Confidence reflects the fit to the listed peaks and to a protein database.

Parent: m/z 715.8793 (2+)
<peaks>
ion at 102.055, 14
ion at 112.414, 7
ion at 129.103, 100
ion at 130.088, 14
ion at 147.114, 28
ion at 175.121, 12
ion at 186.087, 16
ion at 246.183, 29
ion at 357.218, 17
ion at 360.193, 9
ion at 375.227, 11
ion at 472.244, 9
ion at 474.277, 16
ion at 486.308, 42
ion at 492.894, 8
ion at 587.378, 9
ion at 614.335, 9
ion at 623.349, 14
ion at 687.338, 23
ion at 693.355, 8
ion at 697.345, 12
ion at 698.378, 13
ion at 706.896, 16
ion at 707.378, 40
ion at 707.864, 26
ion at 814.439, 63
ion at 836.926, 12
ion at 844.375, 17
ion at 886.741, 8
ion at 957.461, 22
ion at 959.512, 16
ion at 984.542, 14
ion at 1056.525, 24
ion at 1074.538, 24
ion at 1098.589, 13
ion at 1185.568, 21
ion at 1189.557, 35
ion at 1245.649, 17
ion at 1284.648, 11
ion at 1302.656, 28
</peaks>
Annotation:
y(1)	147.114
y(2)	246.183
y(3)	375.227
y(5)	587.378
y(8)	959.512
y(9)	1074.538
y(10)	1189.557
y(11)	1302.656
b(3)	357.218
b(4)	472.244
b(7)	844.375
b(8)	957.461
b(9)	1056.525
b(10)	1185.568
b(11)	1284.648
y(1)-H2O	129.103
y(1)-NH3	130.088
immonium E	102.055
First choice: KLDDQDELVEVK (99%)
Mods: none; Monoisotopic mass: 1429.7300 Da; Mass error: +9.8 ppm; Matched intensity: 52%

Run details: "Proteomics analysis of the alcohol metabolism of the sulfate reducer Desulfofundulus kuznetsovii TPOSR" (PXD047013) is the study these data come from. The sample was sourced from Desulfofundulus sp. TPOSR. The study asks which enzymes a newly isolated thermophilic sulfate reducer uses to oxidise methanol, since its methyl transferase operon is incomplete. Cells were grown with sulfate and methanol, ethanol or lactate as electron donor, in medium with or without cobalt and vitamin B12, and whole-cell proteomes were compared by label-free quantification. Protease: trypsin. These are HCD spectra acquired on Orbitrap Exploris 480.